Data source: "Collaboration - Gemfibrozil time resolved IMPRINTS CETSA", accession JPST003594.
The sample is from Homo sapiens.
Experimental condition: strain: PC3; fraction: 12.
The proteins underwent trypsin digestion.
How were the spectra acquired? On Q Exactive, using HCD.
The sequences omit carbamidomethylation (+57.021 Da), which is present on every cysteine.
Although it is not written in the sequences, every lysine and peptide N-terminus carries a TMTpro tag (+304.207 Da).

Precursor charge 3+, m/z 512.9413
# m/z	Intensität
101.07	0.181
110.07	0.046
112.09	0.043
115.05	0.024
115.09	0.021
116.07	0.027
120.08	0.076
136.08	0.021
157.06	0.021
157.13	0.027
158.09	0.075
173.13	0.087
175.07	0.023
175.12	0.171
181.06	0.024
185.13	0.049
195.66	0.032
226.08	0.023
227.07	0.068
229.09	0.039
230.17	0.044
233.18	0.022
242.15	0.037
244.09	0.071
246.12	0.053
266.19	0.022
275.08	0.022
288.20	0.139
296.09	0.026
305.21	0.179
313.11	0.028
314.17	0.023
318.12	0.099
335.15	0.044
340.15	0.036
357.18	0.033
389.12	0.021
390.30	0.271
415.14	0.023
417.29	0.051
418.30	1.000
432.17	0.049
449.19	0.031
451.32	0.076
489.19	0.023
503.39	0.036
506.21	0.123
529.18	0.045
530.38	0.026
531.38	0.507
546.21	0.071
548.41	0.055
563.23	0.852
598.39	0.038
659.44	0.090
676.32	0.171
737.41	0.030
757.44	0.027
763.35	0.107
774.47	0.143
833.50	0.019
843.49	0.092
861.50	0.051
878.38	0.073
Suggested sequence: ILQDSLGGNCR
Match probability: 0.99
Modified residues: only the fixed ones
Calculated monoisotopic mass: 1535.8051 Da
Precursor mass error: -1.9 ppm
Marked peaks: 175.12 = y1 | 335.15 = y2 | 449.19 = y3 | 506.21 = y4 | 563.23 = y5 | 676.32 = y6 | 763.35 = y7 | 878.38 = y8 | 418.30 = b1 | 531.38 = b2 | 659.44 = b3 | 774.47 = b4 | 861.50 = b5 | 158.09 = y1-NH3 | 318.12 = y2-NH3 | 432.17 = y3-NH3 | 489.19 = y4-NH3 | 546.21 = y5-NH3 | 757.44 = b4-NH3 | 843.49 = b5-H2O | 390.30 = a1 | 503.39 = a2 | 833.50 = a5 | 115.05 = int GG | 229.09 = int GGN | 242.15 = int LQ | 244.09 = int QD | 275.08 = int NC | 357.18 = int LQD | 389.12 = int GGNC | 101.07 = imm(Q) | 112.09 = imm(R-NH3) | 305.21 = tag ion